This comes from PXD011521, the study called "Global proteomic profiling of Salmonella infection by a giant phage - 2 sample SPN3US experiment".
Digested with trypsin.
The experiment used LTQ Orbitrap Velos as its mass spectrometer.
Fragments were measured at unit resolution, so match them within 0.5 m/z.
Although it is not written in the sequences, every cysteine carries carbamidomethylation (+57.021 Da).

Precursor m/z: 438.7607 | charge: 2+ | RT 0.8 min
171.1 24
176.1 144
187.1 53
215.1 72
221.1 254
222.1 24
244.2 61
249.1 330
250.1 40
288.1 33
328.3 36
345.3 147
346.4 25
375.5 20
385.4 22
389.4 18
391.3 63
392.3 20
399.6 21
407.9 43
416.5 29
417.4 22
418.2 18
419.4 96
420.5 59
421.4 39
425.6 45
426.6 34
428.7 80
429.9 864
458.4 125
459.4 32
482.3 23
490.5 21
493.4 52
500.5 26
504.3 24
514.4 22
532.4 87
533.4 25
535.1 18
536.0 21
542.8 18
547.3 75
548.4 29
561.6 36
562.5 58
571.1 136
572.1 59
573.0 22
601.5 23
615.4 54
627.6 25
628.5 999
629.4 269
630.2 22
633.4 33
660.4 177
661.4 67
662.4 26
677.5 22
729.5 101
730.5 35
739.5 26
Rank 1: FTGLLTPK [0.99]
Elemental formula: C42H69N9O11
Intensity explained: 65%
Bond coverage: 5 of 7
Order taken from the database: G3-L4, P7-K8
Annotation: 221.1: a2, 244.2: y2, 249.1: b2, 288.1: b3-H2O, 328.3: y3-NH3, 345.3: y3, 419.4: b4, 429.9: precursor-H2O²⁺, 458.4: y4, 459.4: y4 iso1, 514.4: b5-H2O, 532.4: b5, 533.4: b5 iso1, 615.4: b6-H2O, 628.5: y6, 629.4: y6 iso1, 633.4: b6, 729.5: y7